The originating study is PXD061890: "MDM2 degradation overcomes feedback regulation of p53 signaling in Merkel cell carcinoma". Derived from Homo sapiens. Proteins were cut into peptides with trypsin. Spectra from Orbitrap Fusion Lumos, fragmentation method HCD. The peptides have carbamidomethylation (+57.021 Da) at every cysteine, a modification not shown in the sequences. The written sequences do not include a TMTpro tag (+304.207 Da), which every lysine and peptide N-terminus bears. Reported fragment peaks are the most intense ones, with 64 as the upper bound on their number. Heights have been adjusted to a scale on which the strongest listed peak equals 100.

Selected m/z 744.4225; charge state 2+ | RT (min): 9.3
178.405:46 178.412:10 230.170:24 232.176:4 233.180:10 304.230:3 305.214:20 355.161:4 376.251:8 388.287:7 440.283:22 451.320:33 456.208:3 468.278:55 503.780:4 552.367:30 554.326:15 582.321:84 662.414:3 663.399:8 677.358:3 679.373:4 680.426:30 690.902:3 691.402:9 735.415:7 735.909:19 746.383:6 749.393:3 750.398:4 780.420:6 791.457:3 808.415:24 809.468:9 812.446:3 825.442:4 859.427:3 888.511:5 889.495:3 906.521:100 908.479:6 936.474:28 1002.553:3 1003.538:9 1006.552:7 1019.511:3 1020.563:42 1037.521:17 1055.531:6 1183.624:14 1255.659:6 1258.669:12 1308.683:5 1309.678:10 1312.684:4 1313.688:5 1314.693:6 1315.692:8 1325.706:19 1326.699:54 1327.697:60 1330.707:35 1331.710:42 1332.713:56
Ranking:
  YNPEQTK, secure
Modified residues: only the fixed ones; Molecular formula: C54[13C]14H108N12[15N]4O20; Matched intensity: 54%; Backbone bonds with an ion: 6 of 6; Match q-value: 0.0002; From protein: 1-acyl-sn-glycerol-3-phosphate acyltransferase epsilon (AGPAT5, Q9NUQ2); Residues whose order the peaks leave open: none
Peak assignments: 906.52 (y5); 582.32 (b2); 468.28 (b1); 1020.56 (y6); 451.32 (y1); 552.37 (y2); 680.43 (y3); 936.47 (b5); 808.42 (b4); 440.28 (a1); 305.21 (tag ion); 735.91 (prec-NH3++); 1037.52 (b6); 554.33 (a2); 1003.54 (y6-NH3); 809.47 (y4); 663.40 (y3-NH3); 735.42 (prec-H2O++); 908.48 (a5); 780.42 (a4); 888.51 (y5-H2O); 679.37 (b3); 355.16 (int PEQ); 889.50 (y5-NH3); 791.46 (y4-H2O); 456.21 (int PEQT); 1019.51 (b6-H2O); 1002.55 (y6-H2O); 662.41 (y3-H2O)